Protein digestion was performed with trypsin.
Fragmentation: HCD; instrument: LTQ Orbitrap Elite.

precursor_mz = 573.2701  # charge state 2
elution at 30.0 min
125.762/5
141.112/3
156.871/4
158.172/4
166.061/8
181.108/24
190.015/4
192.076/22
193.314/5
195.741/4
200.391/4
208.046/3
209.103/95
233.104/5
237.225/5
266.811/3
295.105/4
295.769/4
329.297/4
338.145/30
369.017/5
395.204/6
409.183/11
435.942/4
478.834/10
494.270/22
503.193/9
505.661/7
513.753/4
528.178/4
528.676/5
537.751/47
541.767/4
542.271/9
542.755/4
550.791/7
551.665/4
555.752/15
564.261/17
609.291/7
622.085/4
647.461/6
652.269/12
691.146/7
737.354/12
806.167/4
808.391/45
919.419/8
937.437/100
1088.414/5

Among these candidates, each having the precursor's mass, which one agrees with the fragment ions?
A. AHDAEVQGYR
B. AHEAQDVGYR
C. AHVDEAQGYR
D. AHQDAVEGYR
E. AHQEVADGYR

Choose B, AHEAQDVGYR. The b and y ions that match come to 4 for A, 11 for B, 4 for C, 4 for D and 4 for E.

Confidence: almost certain, 99%
Peak assignments:
mz,ion
395.204,y3 +GYR
494.270,y4 +V
609.291,y5 +D
737.354,y6 +Q
808.391,y7 +A
937.437,y8 +E
537.751,y9 2+ +H
209.103,b2 +AH
338.145,b3 +E
409.183,b4 +A
652.269,b6 +QD
919.419,y8-H2O
181.108,a2
564.261,p-H2O 2+